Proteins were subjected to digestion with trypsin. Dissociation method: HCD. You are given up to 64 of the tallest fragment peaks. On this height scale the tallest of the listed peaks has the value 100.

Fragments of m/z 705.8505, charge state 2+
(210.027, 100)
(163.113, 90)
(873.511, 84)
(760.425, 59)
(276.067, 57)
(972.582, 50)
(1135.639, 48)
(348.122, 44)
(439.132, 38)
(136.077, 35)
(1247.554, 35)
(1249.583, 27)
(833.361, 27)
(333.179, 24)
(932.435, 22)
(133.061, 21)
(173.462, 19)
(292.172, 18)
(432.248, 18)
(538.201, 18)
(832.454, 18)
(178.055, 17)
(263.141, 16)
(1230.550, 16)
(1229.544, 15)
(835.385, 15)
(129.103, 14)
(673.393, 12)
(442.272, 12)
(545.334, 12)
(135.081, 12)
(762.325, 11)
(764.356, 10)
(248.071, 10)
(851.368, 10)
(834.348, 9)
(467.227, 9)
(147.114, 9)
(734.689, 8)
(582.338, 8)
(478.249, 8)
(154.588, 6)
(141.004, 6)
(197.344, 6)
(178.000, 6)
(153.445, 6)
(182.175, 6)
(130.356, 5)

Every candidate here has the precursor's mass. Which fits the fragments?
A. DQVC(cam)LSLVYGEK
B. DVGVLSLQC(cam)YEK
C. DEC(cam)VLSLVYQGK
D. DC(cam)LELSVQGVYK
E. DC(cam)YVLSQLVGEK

DC(cam)YVLSQLVGEK, choice E. The counts of b and y ions that match are 2 for A, 1 for B, 1 for C, 3 for D and 12 for E.

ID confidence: confident, 99%
Matched peaks: 147.114 [y1], 333.179 [y3], 432.248 [y4], 545.334 [y5], 673.393 [y6], 760.425 [y7], 873.511 [y8], 972.582 [y9], 1135.639 [y10], 276.067 [b2], 439.132 [b3], 538.201 [b4], 129.103 [y1-H2O], 248.071 [a2], 263.141 [int. YV], 442.272 [int. LSQL], 136.077 [imm. Y]